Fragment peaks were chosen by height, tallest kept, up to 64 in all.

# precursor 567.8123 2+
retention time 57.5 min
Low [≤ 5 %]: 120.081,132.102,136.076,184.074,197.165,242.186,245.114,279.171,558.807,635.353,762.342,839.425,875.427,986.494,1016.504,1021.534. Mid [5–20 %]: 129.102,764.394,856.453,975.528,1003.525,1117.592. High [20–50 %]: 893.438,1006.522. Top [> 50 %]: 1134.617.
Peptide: KIEERAEFL, 99%
Modifications: none
Elemental formula: C51H83N13O16
Calculated mass: 1133.6081 Da
Precursor mass error: +1.7 ppm
Matched intensity: 83%
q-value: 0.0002
From protein: Caldesmon (CALD1, Q05682)
Species: Homo sapiens
Precursor neutral mass: 1133.610 Da
Residues whose order the peaks leave open: R5-E7
Fragment ions:
m/z 120.081: Imm-F
m/z 132.102: y1
m/z 242.186: b2
m/z 279.171: y2
m/z 558.807: precursor-H2O++
m/z 635.353: y5
m/z 764.394: y6
m/z 839.425: b7-NH3
m/z 856.453: b7
m/z 875.427: y7-H2O
m/z 893.438: y7
m/z 975.528: a8
m/z 986.494: b8-NH3
m/z 1003.525: b8
m/z 1006.522: y8
m/z 1134.617: precursor

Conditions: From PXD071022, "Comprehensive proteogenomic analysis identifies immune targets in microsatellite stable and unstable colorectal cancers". Species sampled: Homo sapiens. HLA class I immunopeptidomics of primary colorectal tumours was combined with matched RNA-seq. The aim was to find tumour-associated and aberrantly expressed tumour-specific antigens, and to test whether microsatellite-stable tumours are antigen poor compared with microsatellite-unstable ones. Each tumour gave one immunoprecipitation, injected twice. Experimental condition: material: primary tumor tissue (colon); clinical group: gastrointestinal stromal tumor; extract: HLA class I peptides (W6/32 immunoprecipitation). The peptides went into the measurement without being digested by a protease. Acquired on Orbitrap Ascend.